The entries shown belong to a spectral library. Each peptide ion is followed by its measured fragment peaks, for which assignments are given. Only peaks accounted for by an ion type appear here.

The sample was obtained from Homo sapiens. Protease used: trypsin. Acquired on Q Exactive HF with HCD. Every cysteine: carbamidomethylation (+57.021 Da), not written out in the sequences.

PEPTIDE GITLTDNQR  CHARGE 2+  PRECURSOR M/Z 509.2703
[101.071, 7] imm Q
[143.118, 100] a2
[158.092, 3] y1-NH3
[171.113, 33] b2
[175.119, 20] y1
[187.144, 52] internal IT-CO
[197.128, 8] internal IT-H2O
[215.139, 19] internal IT
[254.150, 23] b3-H2O
[272.160, 19] b3
[286.152, 2] y2-NH3
[303.178, 3] y2
[400.194, 3] y3-NH3
[415.212, 9] y7-H2O 2+
[417.221, 44] y3
[532.248, 21] y4
[616.269, 6] y5-NH3
[633.296, 87] y5
[746.375, 25] y6
[829.412, 5] y7-H2O
[847.428, 45] y7
Confidence: confident

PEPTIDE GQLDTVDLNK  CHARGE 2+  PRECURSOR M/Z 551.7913
[101.071, 13] imm Q
[129.103, 26] y1-H2O
[130.087, 13] y1-NH3
[147.113, 20] y1
[158.093, 8] a2
[169.061, 54] b2-NH3
[186.088, 100] b2
[261.156, 20] y2
[374.240, 17] y3
[431.176, 5] internal DTVD
[489.267, 18] y4
[543.275, 24] p-NH3 2+
[588.337, 9] y5
[689.383, 13] y6
[804.411, 34] y7
[900.464, 4] y8-NH3
[917.497, 15] y8
Confidence: confident

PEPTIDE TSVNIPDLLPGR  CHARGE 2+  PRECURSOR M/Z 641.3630
[161.092, 7] a2
[171.076, 7] b2-H2O
[175.119, 8] y1
[189.087, 15] b2
[200.140, 9] internal NI-CO
[214.119, 19] internal VN
[228.134, 7] internal NI
[270.145, 16] b3-H2O
[288.156, 3] b3
[301.150, 2] internal SVN
[312.169, 11] y3-NH3
[326.172, 9] internal IPD
[327.204, 2] internal VNI
[329.194, 22] y3
[374.204, 2] a4
[384.188, 4] b4-H2O
[384.225, 3] y7 2+
[402.198, 16] b4
[442.276, 4] y4
[487.286, 3] a5
[515.282, 7] b5
[555.362, 37] y5
[670.388, 4] y6
[767.442, 100] y7
[880.529, 8] y8
[994.569, 13] y9
Confidence: confident

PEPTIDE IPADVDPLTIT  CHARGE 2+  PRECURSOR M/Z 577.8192
[102.056, 16] y1-H2O
[120.066, 30] y1
[141.102, 5] internal PA-CO
[169.097, 15] internal PA
[183.150, 20] a2
[211.145, 19] b2
[215.139, 37] y2-H2O
[233.150, 26] y2
[282.181, 7] b3
[284.125, 30] internal PAD
[294.181, 47] internal PLT-H2O
[312.192, 7] internal PLT
[316.188, 6] y3-H2O
[383.192, 31] internal PADV
[397.209, 15] b4
[468.282, 5] a5
[496.278, 13] b5
[498.220, 90] internal PADVD
[593.294, 15] b6-H2O
[611.304, 100] b6
[708.356, 30] b7
[821.439, 15] b8
[904.478, 42] b9-H2O
Confidence: confident